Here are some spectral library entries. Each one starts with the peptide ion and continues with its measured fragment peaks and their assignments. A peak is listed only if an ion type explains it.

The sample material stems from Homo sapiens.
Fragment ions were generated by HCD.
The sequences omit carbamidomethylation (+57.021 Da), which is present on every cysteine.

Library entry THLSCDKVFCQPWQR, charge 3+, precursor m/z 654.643
(110.071 54) (imm. H)
(120.081 22) (imm. F)
(133.043 17) (imm. C(cam))
(175.119 19) (y1)
(201.123 4) (int LS)
(211.119 12) (a2)
(221.103 8) (b2-H2O)
(223.155 5) (int HL-CO)
(226.118 9) (int QP)
(239.113 100) (b2)
(244.129 7) (int DK)
(248.070 8) (int SC)
(251.150 8) (int HL)
(276.065 4) (int CD)
(293.658 5) (y4^2+)
(303.177 5) (y2)
(334.186 4) (b3-H2O)
(352.197 27) (b3)
(363.097 5) (int SCD)
(471.228 4) (b8^2+)
(489.256 5) (y3)
(491.190 4) (int SCDK)
(586.309 51) (y4)
(620.958 8) (y14^3+)
(621.293 10) (y14^3+ M+1)
(624.818 6) (y9^2+)
(697.346 4) (y5-NH3)
(762.348 6) (y11^2+)
(805.862 16) (y12^2+)
(842.380 6) (b7)
(862.404 21) (y13^2+)
(874.398 30) (y6)
(1004.437 4) (y7-NH3)
(1021.465 49) (y7)
(1120.534 18) (y8)
Confidence in the match: 0.99

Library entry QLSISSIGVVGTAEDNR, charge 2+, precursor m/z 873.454
(101.071 16) (a1)
(175.119 23) (y1)
(242.150 6) (b2)
(289.163 26) (y2)
(404.188 6) (y3)
(425.239 54) (b4-NH3)
(512.271 34) (b5-NH3)
(604.269 7) (y5)
(705.316 16) (y6)
(762.339 71) (y7)
(769.404 17) (b8-NH3)
(861.405 60) (y8)
(960.469 14) (y9)
(1017.495 100) (y10)
(1130.568 16) (y11)
(1217.609 14) (y12)
(1304.636 19) (y13)
Confidence in the match: 0.99